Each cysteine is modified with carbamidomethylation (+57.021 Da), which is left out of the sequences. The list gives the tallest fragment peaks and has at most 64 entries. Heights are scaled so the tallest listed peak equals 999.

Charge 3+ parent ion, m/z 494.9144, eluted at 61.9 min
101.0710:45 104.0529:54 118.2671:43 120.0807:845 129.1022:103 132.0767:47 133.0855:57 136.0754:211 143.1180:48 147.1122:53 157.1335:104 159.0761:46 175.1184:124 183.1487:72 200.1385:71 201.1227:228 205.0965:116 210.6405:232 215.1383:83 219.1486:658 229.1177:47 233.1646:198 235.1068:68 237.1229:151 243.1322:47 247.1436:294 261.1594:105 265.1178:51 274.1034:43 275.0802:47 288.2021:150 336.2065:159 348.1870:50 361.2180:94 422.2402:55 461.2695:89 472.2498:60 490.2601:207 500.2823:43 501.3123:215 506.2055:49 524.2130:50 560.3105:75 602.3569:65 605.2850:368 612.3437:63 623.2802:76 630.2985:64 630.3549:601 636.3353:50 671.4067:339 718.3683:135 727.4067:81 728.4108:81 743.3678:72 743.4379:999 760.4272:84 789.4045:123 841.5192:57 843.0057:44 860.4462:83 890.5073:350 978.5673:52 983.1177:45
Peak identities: 175.1184 y1 +R, 361.2180 y3 +SV, 490.2601 y4 +E, 605.2850 y5 +D, 718.3683 y6 +L, 789.4045 y7 +A, 860.4462 y8 +A, 265.1178 b2 +TY, 524.2130 b5 +AGM, 623.2802 b6 +V, 472.2498 y4-H2O, 506.2055 b5-H2O, 237.1229 a2, 104.0529 imm. M, 136.0754 imm. Y
Match: TYAGMVAALDESVR - 0.99
Mods: none
Monoisotopic mass: 1481.7184 Da
Precursor mass error: +2.0 ppm
Cleavages seen: 9 of 13
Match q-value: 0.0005
From protein: Uncharacterized protein LOC116286353 (LOC116286353, A0A6P8H8C9)
Residues: 251-264
Residues the ladder does not order: T1-Y2, A3-M5, S12-V13

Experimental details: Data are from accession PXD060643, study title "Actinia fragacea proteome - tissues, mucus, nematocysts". Species of origin: Actinia fragacea. The sample was digested using trypsin. MS used: Q Exactive HF.